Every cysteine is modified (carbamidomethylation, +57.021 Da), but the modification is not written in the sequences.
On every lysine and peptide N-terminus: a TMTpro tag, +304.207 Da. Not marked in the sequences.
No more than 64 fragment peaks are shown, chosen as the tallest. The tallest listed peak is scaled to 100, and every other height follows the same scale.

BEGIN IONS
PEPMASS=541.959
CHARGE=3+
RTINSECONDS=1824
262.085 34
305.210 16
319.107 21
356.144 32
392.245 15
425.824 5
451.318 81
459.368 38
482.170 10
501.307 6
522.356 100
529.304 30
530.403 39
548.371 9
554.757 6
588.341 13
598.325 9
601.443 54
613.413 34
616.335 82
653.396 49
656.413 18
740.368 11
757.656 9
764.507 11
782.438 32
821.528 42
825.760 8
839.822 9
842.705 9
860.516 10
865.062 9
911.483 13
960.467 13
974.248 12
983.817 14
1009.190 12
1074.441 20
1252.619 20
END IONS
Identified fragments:
451.32,y(1) +K
522.36,y(2) +A
653.40,y(3) +M
782.44,y(4) +E
911.48,y(5) +E
392.25,b(1) +S
529.30,b(2) +H
616.34,b(3) +S
598.33,b(3)-H2O
501.31,a(2)
588.34,a(3)
356.14,internal PEE
Best match: SHSPEEMAK
Confidence: 0.99
Formula: C57[13C]14H116N14[15N]4O22S
Calculated monoisotopic mass: 1622.8583 Da
Share of listed intensity explained: 48%
From protein: Protein ABHD13 (ABHD13, Q7L211)
Protein positions: 321-329
Taxon: Homo sapiens
Observed mass: 1622.855 Da
Order not fixed by the main ion series: none

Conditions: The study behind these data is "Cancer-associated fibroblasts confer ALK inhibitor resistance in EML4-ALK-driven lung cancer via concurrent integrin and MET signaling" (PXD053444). The specimen is from Homo sapiens. Proteolysis was carried out with trypsin. Acquisition instrument: Q Exactive.